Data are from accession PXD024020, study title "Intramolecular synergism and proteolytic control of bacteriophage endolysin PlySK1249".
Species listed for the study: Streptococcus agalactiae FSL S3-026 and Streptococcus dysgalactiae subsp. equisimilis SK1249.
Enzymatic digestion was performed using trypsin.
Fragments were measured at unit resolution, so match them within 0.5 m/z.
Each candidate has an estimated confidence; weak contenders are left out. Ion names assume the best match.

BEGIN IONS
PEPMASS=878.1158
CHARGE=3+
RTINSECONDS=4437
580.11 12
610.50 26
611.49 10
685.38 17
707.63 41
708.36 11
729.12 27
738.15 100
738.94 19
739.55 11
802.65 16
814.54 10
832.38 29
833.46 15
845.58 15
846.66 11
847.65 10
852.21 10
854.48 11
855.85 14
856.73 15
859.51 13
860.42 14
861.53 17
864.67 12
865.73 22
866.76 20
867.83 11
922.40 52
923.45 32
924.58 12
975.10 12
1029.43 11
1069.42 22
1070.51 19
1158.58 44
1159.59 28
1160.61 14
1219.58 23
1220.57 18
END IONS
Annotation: 708.36: y7 | 922.40: y9 | 1219.58: y12 | 610.50: y12²⁺ | 738.15: y15²⁺ | 802.65: y16²⁺ | 845.58: b7 | 1029.43: b9 | 1158.58: b10 | 580.11: b10²⁺ | 707.63: b13²⁺ | 855.85: b16²⁺ | 923.45: y9 13C | 1159.59: b10 13C | 1220.57: y12 13C
Proposed sequence: YHNLFGLLAEPGTPSITLNDSSTGK
Estimated confidence: very likely, 90%
Alternatives: none close
Molecular formula: C117H182N30O39
Error: +2.9 ppm
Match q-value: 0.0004
Neutral mass: 2631.326 Da